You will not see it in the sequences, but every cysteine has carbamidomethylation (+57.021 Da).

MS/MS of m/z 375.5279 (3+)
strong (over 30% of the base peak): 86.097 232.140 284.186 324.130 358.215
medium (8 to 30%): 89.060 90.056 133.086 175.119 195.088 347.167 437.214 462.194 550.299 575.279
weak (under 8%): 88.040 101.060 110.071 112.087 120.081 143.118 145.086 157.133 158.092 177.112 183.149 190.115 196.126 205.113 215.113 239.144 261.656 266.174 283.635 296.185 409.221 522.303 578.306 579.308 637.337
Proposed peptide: GHEILLDDGR
Chance of being right: 99%
PTMs: none | Elemental formula: C47H77N15O17 | Theoretical neutral mass: 1123.5622 Da | Mass error: -0.3 ppm | Bond coverage: 8 of 9 | Precursor neutral mass: 1123.562 Da
Annotation:
175.119,y1
232.140,y2
347.167,y3
462.194,y4
575.279,y5
195.088,b2
324.130,b3
437.214,b4
550.299,b5
158.092,y1-NH3
215.113,y2-NH3
409.221,a4
522.303,a5
86.097,immonium L/I
88.040,immonium D
110.071,immonium H
112.087,immonium R-NH3

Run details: Sample from Myxococcus xanthus DK 1622. The study asks how PilY1 and four minor pilins contribute to type IVa pilus extension in Myxococcus xanthus. Label-free proteomics was used on whole-cell extracts of cells grown on CTT agar and on pull-downs of tagged PilY1.3 or PilW3 against tagged GFP controls, to find interaction partners within the pilus machine. Experimental condition: strain: DK1622 derivative. Digestion enzyme: trypsin. Acquisition was done on Q Exactive.